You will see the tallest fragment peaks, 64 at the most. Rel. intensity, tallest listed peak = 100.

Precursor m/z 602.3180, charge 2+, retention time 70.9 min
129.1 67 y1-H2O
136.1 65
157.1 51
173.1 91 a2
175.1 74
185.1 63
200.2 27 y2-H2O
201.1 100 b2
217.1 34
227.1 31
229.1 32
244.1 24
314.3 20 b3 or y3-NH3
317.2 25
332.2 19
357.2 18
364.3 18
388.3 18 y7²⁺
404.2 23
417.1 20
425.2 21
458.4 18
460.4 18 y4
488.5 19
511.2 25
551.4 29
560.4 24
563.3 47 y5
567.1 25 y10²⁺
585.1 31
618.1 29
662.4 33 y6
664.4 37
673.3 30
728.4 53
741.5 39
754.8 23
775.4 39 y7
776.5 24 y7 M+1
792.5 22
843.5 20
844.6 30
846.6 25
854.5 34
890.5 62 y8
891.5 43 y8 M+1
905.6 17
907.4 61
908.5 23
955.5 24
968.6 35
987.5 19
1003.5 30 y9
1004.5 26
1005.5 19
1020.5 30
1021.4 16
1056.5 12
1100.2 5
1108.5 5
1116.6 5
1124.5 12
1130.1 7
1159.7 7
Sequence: AEIDLVCELAK, probability 99%
Modified residues: none
Theoretical neutral mass: 1202.6217 Da
Mass error: -0.2 ppm
Share of listed intensity explained: 33%
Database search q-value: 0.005
From protein: Monofunctional C1-tetrahydrofolate synthase, mitochondrial (Mthfd1l, Q3V3R1)
Position in protein: 807-817
Organism: Mus musculus
Neutral mass: 1202.621 Da
Order taken from the database: E8-K11

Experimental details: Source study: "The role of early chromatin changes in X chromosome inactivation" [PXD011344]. Species of origin: Mus musculus. Recorded for this sample: strain: TX1072 female embryonic stem cell line or derived clone; material: embryonic stem cell nuclear extract; extract: anti-FLAG immunoprecipitation, on-bead digest. For digestion, trypsin was used. Mass spectrometer: Orbitrap Fusion. Fragmentation method: HCD. Fragment m/z values are accurate only to about 0.5.